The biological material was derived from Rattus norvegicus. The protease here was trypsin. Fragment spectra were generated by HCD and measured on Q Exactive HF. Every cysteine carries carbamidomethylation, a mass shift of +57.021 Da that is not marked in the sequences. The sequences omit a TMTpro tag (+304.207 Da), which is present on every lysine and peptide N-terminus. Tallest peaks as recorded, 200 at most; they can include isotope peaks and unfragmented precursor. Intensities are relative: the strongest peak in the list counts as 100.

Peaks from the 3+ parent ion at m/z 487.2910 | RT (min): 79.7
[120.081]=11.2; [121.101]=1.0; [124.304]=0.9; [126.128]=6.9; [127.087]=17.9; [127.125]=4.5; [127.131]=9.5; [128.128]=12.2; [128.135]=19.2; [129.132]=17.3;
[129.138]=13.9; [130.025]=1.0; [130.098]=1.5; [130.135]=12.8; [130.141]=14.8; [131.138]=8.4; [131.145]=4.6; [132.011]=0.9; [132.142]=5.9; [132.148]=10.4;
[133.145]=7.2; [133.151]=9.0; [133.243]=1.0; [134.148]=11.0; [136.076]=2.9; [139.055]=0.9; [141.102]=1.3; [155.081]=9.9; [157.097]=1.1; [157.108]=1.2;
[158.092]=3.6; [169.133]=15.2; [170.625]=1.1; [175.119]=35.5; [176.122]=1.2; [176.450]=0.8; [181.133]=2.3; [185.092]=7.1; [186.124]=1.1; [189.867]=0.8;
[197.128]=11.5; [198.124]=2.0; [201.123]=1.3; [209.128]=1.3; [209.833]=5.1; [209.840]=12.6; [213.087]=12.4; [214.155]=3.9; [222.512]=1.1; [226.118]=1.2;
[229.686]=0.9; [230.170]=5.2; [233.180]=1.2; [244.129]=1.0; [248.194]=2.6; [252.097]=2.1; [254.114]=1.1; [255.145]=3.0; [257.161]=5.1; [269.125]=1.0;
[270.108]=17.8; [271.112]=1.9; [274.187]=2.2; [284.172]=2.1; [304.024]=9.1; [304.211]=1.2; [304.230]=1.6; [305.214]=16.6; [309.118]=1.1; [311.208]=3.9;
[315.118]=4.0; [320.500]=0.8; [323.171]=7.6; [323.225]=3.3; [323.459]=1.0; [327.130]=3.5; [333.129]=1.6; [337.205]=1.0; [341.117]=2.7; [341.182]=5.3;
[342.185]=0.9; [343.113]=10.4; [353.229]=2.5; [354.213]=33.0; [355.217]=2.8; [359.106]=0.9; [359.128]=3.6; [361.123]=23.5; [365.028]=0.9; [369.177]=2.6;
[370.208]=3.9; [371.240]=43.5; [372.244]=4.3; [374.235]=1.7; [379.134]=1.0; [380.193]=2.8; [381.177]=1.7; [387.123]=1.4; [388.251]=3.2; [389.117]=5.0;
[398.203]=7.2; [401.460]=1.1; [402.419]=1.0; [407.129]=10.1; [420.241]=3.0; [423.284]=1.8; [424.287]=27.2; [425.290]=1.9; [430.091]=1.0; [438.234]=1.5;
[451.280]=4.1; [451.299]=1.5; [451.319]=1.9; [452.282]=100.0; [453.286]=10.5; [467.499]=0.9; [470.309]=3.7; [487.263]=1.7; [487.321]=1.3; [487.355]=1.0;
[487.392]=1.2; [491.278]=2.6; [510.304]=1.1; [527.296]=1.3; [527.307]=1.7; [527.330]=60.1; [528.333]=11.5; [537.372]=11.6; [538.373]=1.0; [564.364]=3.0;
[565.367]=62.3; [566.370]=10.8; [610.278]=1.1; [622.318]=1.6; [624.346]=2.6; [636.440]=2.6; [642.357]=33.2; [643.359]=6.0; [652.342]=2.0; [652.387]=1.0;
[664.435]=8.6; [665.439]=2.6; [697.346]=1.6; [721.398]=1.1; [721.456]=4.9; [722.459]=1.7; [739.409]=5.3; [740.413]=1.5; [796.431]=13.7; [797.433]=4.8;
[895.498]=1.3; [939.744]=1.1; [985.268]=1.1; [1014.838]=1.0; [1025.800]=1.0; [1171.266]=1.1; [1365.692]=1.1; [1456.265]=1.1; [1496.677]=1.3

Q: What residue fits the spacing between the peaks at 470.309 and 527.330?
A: The gap comes to 57.021. The residue that fits is glycine (G), residue mass 57.021.

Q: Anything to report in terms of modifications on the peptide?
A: The answer is no.

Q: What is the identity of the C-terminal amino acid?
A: R = arginine.

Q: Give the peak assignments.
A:
ion	m/z
y1	175.119
y2	274.187
y3	371.240
y3^2	186.124
y4	470.309
y5	527.330
y6	642.357
y7	739.409
y7^2	370.208
y8	796.431
y9	895.498
b1	452.282
b2	565.367
b3	664.435
b4	721.456
y1-18	157.108
y1-17	158.092
y2-17	257.161
y3-18	353.229
y3-17	354.213
y5-17	510.304
y6-18	624.346
y7-18	721.398
a1	424.287
a2	537.372
a3	636.440
internal-GP-28	127.087
internal-GP	155.081
internal-VG	157.097
internal-VP-28	169.133
internal-PD-28	185.092
internal-VP	197.128
internal-PD	213.087
internal-GPD	270.108
internal-GPDG	327.130
internal-VGPD	369.177
Imm-F	120.081
intact tag	305.214
reporter	126.128
reporter	127.125
reporter	127.131
reporter	128.128
reporter	128.135
reporter	129.132
reporter	129.138
reporter	130.135
reporter	130.141
reporter	131.138
reporter	131.145
reporter	132.142
reporter	132.148
reporter	133.145
reporter	133.151
reporter	134.148
y1+i	176.122
internal-GPD+i	271.112
y3-17+i	355.217
y3+i	372.244
a1+i	425.290
b1+i	453.286
y5+i	528.333
a2+i	538.373
b2+i	566.370
y6+i	643.359
b3+i	665.439
b4+i	722.459
y7+i	740.413
y8+i	797.433

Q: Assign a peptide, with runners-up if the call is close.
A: FLVGPDGVPVR (99%)

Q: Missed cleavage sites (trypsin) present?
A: None were missed.

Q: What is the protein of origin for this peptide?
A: Glutathione peroxidase 1 (Gpx1, P04041), residues 165 to 175.

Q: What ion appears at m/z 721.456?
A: The signal at m/z 721.456 corresponds to b4, namely the first 4 residues (FLVG), charge 1+.

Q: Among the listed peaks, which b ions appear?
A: b1, b2, b3 and b4.